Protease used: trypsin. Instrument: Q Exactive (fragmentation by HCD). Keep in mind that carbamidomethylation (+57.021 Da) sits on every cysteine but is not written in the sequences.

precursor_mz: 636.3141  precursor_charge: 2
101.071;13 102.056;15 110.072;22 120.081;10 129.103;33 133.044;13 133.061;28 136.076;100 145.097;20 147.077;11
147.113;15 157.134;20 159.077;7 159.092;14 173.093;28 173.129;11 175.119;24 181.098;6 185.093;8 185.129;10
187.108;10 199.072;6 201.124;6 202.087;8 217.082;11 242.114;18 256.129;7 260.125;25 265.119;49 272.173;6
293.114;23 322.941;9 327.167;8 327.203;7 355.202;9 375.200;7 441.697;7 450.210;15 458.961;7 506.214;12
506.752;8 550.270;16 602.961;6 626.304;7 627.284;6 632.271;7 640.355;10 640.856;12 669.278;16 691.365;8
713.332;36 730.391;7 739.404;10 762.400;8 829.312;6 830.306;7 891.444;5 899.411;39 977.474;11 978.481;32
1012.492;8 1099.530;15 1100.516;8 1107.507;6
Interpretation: TASLWSNHAER - confident, 99%
PTMs: none | Chemical formula: C54H82N18O18 | Monoisotopic mass: 1270.6054 Da | Precursor error: +6.4 ppm | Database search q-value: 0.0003 | Order taken from the database: T1-A2, N7-H8, A9-E10
Fragment ions:
y7 899.411
y6 713.332
b2 173.093
b3 260.125
y1 175.119
immonium H 110.072
a2 145.097
b3-H2O 242.114
y9(2+) 550.270
y7(2+) 450.210
immonium E 102.056
y9 1099.530
immonium W 159.092
b4-H2O 355.202
y8(2+) 506.752
y8 1012.492
y5 626.304
y3 375.200
y7-NH3(2+) 441.697